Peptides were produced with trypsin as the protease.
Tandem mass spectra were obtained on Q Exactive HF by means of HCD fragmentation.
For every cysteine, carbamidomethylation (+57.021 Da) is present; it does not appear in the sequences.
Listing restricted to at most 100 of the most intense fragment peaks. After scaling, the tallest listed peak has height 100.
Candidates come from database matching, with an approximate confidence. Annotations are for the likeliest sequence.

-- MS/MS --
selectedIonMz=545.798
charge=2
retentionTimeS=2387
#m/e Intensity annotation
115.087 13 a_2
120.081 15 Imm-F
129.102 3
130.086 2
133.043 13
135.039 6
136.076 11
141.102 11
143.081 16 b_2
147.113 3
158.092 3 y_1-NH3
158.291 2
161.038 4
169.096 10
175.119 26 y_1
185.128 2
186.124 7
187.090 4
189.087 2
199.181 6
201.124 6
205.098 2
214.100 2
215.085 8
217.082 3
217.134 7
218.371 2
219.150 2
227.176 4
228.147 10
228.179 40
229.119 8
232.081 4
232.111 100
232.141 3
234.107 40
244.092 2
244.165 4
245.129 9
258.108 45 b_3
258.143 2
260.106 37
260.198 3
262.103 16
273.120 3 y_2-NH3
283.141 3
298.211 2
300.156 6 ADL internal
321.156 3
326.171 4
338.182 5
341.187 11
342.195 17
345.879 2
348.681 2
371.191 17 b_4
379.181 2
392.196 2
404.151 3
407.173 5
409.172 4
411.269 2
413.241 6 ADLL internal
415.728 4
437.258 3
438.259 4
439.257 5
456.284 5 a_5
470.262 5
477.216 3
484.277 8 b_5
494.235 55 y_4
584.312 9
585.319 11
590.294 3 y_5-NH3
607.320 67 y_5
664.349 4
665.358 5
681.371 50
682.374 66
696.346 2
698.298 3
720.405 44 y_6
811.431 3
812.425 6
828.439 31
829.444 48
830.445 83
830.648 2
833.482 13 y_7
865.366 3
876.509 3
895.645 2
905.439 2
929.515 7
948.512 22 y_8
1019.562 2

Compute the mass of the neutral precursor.
Taking the proton mass 1.00728 off the m/z and then multiplying by 2 gives 1089.581 Da.

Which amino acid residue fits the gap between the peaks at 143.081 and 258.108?
The interval measures 115.027 and matches aspartate (D), residue mass 115.027.

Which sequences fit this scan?
AADLLLGFDR, probability 0.99

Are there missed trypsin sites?
Zero.

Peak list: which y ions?
y1, y4, y5, y6, y7 and y8.